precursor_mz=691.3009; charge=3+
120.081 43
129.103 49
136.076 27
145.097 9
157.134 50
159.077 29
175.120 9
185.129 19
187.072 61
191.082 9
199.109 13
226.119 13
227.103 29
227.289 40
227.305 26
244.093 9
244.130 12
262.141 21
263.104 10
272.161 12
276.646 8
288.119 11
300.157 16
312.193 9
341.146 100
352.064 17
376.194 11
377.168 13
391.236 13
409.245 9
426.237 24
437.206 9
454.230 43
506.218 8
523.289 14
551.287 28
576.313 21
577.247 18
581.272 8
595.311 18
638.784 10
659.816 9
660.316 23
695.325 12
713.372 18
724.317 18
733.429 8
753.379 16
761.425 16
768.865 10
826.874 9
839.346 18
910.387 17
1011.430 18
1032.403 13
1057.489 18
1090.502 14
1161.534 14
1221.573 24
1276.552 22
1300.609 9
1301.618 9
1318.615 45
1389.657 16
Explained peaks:
* 120.081 = Imm-F
* 157.134 = a(2)
* 175.120 = y(1)
* 185.129 = b(2)
* 272.161 = b(3)
* 300.157 = int(LDA)
* 352.064 = int(SC[Methylthio]D)
* 376.194 = y(3)
* 576.313 = y(5)
* 581.272 = y(10)^2+
* 638.784 = y(11)^2+
* 695.325 = y(12)^2+
* 713.372 = y(6)
* 768.865 = y(13)^2+
* 1090.502 = y(9)
* 1161.534 = y(10)
* 1276.552 = y(11)
* 1389.657 = y(12)
Proposed peptide: ALSC[Methylthio]DFLDADDFHSLSNR (0.99)
Mods: methylthio (MMTS) blocking on C4
Calculated mass: 2070.8775 Da
Bonds covered: 11 of 17
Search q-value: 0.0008

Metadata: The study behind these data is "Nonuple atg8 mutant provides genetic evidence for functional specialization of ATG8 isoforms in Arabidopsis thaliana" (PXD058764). Organism of origin: Arabidopsis thaliana. Experimental condition: strain: Col-0; material: seedlings, 7-day-old; extract: streptavidin pull-down of biotinylated proteins, on-bead trypsin digest. Digestion of the proteins employed trypsin. Setup: Orbitrap Exploris 480, HCD.